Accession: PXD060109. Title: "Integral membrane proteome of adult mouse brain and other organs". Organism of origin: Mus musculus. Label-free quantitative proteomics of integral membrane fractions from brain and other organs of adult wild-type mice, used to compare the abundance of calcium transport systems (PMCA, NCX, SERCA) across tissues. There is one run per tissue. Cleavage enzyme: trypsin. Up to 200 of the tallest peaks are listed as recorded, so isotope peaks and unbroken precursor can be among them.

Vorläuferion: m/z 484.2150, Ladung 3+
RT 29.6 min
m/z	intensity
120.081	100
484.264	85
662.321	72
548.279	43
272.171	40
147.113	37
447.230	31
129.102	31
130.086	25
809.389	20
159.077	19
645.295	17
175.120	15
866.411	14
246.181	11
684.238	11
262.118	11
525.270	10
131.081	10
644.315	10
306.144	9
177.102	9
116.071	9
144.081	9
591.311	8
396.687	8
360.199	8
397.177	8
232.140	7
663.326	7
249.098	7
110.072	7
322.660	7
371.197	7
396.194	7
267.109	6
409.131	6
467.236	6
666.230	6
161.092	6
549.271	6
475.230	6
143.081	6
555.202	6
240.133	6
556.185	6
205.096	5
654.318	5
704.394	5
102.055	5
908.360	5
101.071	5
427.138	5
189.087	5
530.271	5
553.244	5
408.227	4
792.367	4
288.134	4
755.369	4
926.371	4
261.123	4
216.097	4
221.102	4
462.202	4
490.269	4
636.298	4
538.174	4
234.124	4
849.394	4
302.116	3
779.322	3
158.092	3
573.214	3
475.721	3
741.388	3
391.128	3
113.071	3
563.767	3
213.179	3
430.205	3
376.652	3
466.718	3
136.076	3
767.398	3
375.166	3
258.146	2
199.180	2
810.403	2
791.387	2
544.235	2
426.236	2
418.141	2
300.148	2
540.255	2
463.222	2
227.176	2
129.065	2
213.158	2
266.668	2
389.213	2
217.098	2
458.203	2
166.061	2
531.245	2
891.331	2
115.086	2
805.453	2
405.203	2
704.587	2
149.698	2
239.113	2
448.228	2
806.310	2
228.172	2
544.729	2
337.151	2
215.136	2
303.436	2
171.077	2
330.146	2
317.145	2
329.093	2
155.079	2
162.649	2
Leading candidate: EHC[Carbamidomethyl]EQLEKC[Trioxidation]VK, 90%
PTMs: carbamidomethylation on C3 and trioxidation on C9
Chemical formula: C57H95N17O23S2
Monoisotopic mass: 1449.6228 Da
Mass error: +0.2 ppm
Cleavages seen: 9 of 10
From protein: Cytochrome b-c1 complex subunit 6, mitochondrial (Uqcrh, P99028)
Location: 33-43
Taxon: Mus musculus
Interpreted peaks: 147.113 y1, 129.102 y1-H2O, 130.086 y1-NH3, 246.181 y2, 684.238 b5, 525.270 y4, 397.177 y3, 249.098 b2-H2O, 110.072 immonium H, 267.109 b2, 409.131 b3-H2O, 666.230 b5-H2O, 555.202 internal HC[Carbamidomethyl]EQ, 556.185 b4, 654.318 y5, 102.055 a1, 908.360 b7-H2O, 101.071 immonium Q, 427.138 b3, 926.371 b7, 636.298 y5-H2O, 538.174 b4-H2O, 779.322 b6-H2O, 767.398 y6, 418.141 internal C[Carbamidomethyl]EQ, 239.113 a2, 448.228 y7++, 228.172 y2-H2O